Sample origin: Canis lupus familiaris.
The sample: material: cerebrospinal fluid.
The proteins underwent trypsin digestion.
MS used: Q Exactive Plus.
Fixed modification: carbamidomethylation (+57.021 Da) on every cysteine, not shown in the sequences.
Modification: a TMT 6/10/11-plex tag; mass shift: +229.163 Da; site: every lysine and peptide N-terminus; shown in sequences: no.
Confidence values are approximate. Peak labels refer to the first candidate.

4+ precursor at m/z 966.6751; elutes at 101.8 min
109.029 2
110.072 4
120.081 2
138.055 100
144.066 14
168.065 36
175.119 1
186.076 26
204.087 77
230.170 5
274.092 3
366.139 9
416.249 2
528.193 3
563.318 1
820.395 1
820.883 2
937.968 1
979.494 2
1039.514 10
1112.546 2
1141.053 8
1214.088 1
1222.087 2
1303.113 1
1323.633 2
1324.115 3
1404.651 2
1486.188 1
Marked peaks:
| m/z | ion |
|---|---|
| 120.081 | imm F |
| 138.055 | ox HexNAc fragment |
| 144.066 | ox HexNAc fragment |
| 168.065 | ox HexNAc-2H2O |
| 175.119 | y1 |
| 186.076 | ox HexNAc-H2O |
| 204.087 | ox HexNAc |
| 230.170 | whole tag |
| 366.139 | ox HexHexNAc |
| 416.249 | b1 |
| 528.193 | ox Hex2HexNAc |
| 563.318 | b2 |
| 937.968 | Y0^2 |
| 1039.514 | Y1^2 |
| 1141.053 | Y2^2 |
| 1222.087 | Y3^2 |
| 1303.113 | Y4^2 |
Peptide: WFTSGLASNSSWFR, glycosylated (about 1988 Da of glycan, composition uncertain), taking the precursor as the M+1 isotope peak
Match probability: 0.90
Other contenders: none
Precursor neutral mass: 3862.671 Da